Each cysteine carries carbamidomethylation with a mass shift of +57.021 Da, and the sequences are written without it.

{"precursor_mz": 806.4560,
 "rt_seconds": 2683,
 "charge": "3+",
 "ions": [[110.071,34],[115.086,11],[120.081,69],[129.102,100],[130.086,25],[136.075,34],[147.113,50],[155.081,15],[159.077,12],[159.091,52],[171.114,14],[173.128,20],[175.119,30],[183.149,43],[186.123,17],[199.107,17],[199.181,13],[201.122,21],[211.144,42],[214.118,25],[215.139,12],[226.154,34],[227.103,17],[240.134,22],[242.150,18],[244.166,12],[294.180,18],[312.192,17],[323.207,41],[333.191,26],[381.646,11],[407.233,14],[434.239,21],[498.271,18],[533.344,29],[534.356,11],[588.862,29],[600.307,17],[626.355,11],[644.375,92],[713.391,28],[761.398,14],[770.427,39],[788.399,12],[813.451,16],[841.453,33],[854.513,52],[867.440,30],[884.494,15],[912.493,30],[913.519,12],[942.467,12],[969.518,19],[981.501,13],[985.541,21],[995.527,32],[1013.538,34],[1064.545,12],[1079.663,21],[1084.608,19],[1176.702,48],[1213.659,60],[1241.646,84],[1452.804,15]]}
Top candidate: NRESLLGAATVEPPKPIPLTWK (high)
Mods: none
Elemental formula: C111H181N29O31
Cleavages seen: 13 of 21
Residues the ladder does not order: N1-L5, V11-E12, P14-K15, P16-I17, P18-L19
Ions assigned: {"129.102": "y1-H2O", "130.086": "y1-NH3", "147.113": "y1", "159.091": "imm. W", "171.114": "int LG", "173.128": "int SL-CO", "183.149": "int PI-CO", "199.107": "int EP-CO", "201.122": "int SL", "211.144": "int PI", "215.139": "int LT", "226.154": "int PK", "227.103": "int EP", "242.150": "int LGA", "294.180": "int PLT-H2O", "312.192": "int PLT", "323.207": "int PPK", "333.191": "y2", "434.239": "y3", "498.271": "b10-H2O(2+)", "533.344": "int PPKPI", "588.862": "y10(2+)", "600.307": "b5", "644.375": "y5", "713.391": "b6", "770.427": "b7", "841.453": "b8", "854.513": "y7", "884.494": "a9", "912.493": "b9", "985.541": "a10", "995.527": "b10-H2O", "1013.538": "b10", "1079.663": "y9", "1176.702": "y10", "1213.659": "a12", "1241.646": "b12"}

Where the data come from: Sample details: run type: standard. The method of fragmentation was HCD. Origin: chemical peptide synthesis.